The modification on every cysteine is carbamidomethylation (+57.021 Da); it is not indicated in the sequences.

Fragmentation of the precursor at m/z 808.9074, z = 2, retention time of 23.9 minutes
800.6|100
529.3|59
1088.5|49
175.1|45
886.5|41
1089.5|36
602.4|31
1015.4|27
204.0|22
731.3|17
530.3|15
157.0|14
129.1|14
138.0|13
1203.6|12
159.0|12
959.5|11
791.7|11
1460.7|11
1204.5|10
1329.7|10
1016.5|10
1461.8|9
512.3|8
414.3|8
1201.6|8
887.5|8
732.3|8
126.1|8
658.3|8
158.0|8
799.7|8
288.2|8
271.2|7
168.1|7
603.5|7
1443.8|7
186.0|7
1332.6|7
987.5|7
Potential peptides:
  RKEDEVEEWQLR - 99%
Formula: C69H109N21O24
Intensity explained: 73%
Cleavages seen: 10 of 11
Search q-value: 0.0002
Order not fixed by the main ion series: V6-E7
Ions assigned: a1 at 129.1; immonium W at 159.0; y1 at 175.1; y2-NH3 at 271.2; y2 at 288.2; b3 at 414.3; b4-NH3 at 512.3; b4 at 529.3; b4 13C at 530.3; y4 at 602.4; y4 13C at 603.5; b5 at 658.3; y5 at 731.3; y5 13C at 732.3; p-H2O++ at 799.7; b7 at 886.5; b7 13C at 887.5; y7 at 959.5; a8 at 987.5; b8 at 1015.4; b8 13C at 1016.5; y8 at 1088.5; y8 13C at 1089.5; b9 at 1201.6; y9 at 1203.6; y9 13C at 1204.5; b10 at 1329.7; y10 at 1332.6; y11-NH3 at 1443.8; y11 at 1460.7; y11 13C at 1461.8

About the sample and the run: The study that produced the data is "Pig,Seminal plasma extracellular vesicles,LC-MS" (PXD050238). Species: Sus scrofa domesticus. Proteins were proteolysed with trypsin. Peptides were fragmented with HCD and the spectra were recorded on Orbitrap Fusion. Low-resolution MS/MS; allow 0.5 m/z on fragment masses.